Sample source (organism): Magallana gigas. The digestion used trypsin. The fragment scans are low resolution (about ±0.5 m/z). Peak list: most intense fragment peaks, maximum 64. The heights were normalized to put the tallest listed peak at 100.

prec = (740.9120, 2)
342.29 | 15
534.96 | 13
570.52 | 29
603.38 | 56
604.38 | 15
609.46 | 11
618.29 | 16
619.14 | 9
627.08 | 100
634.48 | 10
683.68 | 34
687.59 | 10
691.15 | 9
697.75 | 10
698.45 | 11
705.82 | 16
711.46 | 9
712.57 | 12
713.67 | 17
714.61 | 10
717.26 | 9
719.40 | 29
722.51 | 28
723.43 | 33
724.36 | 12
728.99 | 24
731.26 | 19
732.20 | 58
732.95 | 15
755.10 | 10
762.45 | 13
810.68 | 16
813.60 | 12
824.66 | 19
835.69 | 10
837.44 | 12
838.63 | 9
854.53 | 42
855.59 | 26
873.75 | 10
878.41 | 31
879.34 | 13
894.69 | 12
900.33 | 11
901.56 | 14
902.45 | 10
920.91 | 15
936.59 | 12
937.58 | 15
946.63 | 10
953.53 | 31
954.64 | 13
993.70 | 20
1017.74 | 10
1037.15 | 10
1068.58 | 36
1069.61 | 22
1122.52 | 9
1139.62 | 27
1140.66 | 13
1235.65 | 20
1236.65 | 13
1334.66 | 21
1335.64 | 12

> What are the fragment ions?
603.38: y5; 854.53: y7 +NH; 953.53: y8 +V; 1068.58: y9 +D; 534.96: y9(2+); 1139.62: y10 +A; 570.52: y10(2+); 627.08: y11(2+) +L; 683.68: y12(2+) +I; 342.29: b3 +DIL; 878.41: b8; 1122.52: b10 +PF; 1235.65: b11 +I; 1334.66: b12 +V; 837.44: y7-NH3; 723.43: y6-NH3 or b7-H2O; 732.20: p-H2O(2+); 604.38: y5 iso1; 855.59: y7 iso1; 879.34: b8 iso1; 954.64: y8 iso1; 1069.61: y9 iso1; 1140.66: y10 iso1; 1236.65: b11 iso1; 1335.64: b12 iso1

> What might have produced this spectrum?
DILADVNHPFIVK
Est. probability: 99%

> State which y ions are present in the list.
y5, y7, y8, y9, y10, y11 and y12.

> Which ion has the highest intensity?
m/z 627.08: y11(2+), the last 11 residues (LADVNHPFIVK), charge 2+.

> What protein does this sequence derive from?
Ribosomal protein S6 kinase (A0A8W8J9Q4), residues 110 to 122 (shared; other genes: 1).